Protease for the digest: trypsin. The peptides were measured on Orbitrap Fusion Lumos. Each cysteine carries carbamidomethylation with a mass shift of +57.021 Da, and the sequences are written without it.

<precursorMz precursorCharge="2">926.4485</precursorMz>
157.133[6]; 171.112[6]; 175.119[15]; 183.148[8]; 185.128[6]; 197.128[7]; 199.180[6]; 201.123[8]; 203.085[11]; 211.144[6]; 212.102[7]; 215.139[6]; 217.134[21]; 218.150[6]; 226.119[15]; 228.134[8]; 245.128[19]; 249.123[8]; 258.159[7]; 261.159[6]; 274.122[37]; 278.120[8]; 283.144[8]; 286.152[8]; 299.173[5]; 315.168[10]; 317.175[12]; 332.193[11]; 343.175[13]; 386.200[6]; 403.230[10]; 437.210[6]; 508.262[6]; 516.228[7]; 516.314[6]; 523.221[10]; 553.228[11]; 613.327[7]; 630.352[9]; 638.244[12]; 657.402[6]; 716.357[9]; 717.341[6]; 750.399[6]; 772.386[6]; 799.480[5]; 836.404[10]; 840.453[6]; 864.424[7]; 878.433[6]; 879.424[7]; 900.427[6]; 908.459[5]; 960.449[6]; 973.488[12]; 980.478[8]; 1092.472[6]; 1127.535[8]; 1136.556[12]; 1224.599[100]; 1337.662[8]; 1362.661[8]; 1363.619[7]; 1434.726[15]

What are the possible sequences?
* SSENPLPFTEIEFWR: 0.99

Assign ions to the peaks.
y1 at 175.12, y3 at 508.26, y5 at 750.40, y6 at 879.42, y7 at 980.48, y8 at 1127.54, y9 at 1224.60, y10 at 1337.66, y11 at 1434.73, internal PFTEIE at 717.34

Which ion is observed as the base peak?
You are looking at y9 at m/z 1224.599, which corresponds to the last 9 residues (PFTEIEFWR), charge 1+.

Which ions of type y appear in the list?
y1, y3, y5, y6, y7, y8, y9, y10 and y11.

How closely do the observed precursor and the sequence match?
Compared with the calculated m/z (926.4492), the error amounts to -0.8 ppm.

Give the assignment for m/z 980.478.
m/z 980.478: y7, the last 7 residues (TEIEFWR), charge 1+.